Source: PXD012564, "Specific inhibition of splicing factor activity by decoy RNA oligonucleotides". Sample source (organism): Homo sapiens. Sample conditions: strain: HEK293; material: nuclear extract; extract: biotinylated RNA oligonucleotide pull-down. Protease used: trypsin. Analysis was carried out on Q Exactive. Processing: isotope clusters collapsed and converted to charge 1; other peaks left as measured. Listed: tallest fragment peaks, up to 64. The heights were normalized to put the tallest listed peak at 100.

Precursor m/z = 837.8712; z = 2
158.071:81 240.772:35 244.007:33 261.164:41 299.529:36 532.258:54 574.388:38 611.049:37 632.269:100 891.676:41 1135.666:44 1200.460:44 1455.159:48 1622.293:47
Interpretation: FLLTGQC[Carbamidomethyl]DFGSNC[Carbamidomethyl]R, 60%
Peak assignments: 261.164 b2+ | 1200.460 y10+